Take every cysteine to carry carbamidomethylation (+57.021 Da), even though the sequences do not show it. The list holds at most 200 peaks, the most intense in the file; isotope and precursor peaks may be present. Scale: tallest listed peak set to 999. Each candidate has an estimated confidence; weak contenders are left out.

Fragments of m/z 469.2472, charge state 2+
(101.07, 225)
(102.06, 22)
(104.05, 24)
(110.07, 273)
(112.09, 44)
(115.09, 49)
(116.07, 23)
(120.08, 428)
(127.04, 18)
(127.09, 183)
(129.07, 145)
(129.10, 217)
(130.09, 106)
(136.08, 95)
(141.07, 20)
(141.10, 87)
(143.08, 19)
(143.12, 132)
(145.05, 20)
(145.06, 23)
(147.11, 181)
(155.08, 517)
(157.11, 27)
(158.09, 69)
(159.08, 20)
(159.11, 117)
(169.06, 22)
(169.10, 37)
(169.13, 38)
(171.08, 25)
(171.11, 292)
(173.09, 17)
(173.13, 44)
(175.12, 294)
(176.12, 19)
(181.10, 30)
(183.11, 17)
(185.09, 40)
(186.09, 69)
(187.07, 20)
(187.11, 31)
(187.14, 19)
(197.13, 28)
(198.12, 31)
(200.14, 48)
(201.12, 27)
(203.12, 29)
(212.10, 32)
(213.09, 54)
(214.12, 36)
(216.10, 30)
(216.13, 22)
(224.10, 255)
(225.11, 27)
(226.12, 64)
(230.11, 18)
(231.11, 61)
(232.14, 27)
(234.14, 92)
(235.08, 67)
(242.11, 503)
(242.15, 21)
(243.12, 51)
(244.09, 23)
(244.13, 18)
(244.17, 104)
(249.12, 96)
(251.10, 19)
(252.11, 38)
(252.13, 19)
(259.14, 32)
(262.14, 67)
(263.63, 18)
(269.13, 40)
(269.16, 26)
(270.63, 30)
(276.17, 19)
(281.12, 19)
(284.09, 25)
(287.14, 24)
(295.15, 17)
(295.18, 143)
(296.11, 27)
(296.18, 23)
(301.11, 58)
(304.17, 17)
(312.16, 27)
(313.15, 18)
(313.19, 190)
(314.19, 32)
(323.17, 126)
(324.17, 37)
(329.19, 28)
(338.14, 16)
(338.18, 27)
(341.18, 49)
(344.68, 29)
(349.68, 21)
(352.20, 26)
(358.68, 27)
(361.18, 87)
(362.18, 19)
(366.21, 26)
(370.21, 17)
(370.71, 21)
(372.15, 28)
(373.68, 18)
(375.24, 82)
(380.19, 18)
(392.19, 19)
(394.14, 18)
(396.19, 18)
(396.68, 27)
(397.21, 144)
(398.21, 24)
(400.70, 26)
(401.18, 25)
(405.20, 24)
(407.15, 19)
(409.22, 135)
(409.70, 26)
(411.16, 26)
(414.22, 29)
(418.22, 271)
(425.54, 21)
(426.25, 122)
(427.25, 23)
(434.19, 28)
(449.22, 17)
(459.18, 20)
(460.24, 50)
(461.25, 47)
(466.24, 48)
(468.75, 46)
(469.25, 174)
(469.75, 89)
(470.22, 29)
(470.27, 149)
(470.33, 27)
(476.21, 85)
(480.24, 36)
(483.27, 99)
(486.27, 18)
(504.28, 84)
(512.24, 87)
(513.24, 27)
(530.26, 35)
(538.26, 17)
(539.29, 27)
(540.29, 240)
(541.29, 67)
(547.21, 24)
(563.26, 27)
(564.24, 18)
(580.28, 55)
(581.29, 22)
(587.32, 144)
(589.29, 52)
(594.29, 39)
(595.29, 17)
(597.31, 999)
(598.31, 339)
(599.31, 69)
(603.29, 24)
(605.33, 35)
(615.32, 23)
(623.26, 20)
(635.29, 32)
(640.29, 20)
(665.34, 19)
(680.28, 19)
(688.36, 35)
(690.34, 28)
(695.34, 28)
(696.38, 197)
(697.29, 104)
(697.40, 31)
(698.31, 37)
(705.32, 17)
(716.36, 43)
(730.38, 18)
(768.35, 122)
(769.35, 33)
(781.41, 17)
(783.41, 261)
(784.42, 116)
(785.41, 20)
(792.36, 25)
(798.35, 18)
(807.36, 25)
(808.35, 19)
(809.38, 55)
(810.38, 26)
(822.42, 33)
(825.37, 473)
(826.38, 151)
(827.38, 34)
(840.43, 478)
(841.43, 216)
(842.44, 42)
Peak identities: y7 597.31, b2 155.08, b3 242.11, y10 840.43, y7 13C 598.31, y1 175.12, y9 783.41, b3-H2O 224.10, y6 540.29, y10 13C 841.43, y8 696.38, a4 313.19, a2 127.09, precursor^2 469.25, y4-NH3 409.22, b4-H2O 323.17, y4 426.25, internal SV-CO 159.11, y9 13C 784.42, y5 483.27, precursor^2 13C 469.75, y7 13C2 599.31, y1-NH3 158.09, y6 13C 541.29, internal GSV-H2O 226.12, y7-NH3 580.28, b3 13C 243.12, precursor-H2O^2 460.24, b4 341.18, y5-NH3 466.24, R-NH3 immonium 112.09, y10 13C2 842.44, internal GGGP 269.13, internal SV-H2O 169.10, b4-H2O 13C 324.17, a3 214.12, y10-H2O 822.42, a4 13C 314.19, internal GGP 212.10, internal SV 187.11, y3 329.19, y1-H2O 157.11, b3-H2O 13C 225.11, y2 232.14, internal GS 145.06, y4 13C 427.25, y7-NH3 13C 581.29, y9 13C2 785.41, y1 13C 176.12, internal GPP 252.13, internal GSV 244.13, b5-H2O 380.19
Peptide candidates: {"PGSVGGGPPGR": 0.99}
Mods: none
Molecular formula: C39H64N14O13
Mass error: +2.3 ppm
Neutral mass: 936.480 Da

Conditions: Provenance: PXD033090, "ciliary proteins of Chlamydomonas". The material is from Chlamydomonas reinhardtii. Recorded for this sample: strain: 21gr (CC-1690, mt+); genotype: wild type; material: cilia. Digestion was done with trypsin. How were the spectra acquired? On Q Exactive HF, using HCD.